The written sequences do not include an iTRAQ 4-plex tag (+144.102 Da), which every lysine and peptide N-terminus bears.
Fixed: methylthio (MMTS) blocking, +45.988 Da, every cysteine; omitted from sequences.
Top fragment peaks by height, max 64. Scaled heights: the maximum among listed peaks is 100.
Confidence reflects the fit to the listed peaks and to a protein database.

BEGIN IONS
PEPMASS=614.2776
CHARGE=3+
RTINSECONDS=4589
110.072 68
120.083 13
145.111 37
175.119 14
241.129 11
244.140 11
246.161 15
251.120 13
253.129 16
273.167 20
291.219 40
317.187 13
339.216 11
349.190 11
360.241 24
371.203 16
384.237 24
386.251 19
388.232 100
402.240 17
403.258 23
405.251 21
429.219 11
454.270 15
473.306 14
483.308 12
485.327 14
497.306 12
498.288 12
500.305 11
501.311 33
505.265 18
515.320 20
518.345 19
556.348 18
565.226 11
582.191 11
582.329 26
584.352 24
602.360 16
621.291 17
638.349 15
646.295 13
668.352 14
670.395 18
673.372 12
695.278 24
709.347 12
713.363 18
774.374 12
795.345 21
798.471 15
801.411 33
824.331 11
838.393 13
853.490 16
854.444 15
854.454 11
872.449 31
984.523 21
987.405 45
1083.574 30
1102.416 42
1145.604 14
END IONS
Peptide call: TAAITHDYEIREEC - 0.99
Modifications: only the fixed ones | Formula: C74[13C]3H121N20[15N]O27S2 | Theoretical neutral mass: 1839.8253 Da | Mass error: -7.8 ppm | Share of listed intensity explained: 37% | Cleavages seen: 9 of 13 | Residues whose order the peaks leave open: R11-C14
Matched peaks: 582.191 is y4+, 695.278 is y5+ +I, 824.331 is y6+ +E, 987.405 is y7+ +Y, 1102.416 is y8+ +D, 246.161 is b1+ +T, 388.232 is b3+ +AA, 501.311 is b4+ +I, 602.360 is b5+ +T, 854.444 is b7+ +HD, 483.308 is b4-H2O+, 584.352 is b5-H2O+, 360.241 is a3+, 110.072 is imm. H, 145.111 is cleaved tag

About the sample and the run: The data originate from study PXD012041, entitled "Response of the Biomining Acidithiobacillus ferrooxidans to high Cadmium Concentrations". Sample species: Acidithiobacillus ferrooxidans ATCC 53993. Sample details: strain: ATCC 53993; material: cells; itraq mix: control (114), adapted to 100 mM CdSO4 (115), 60 min shock in 75 mM CdSO4 (116). Enzymatic digestion was performed using trypsin. MS used: TripleTOF 5600.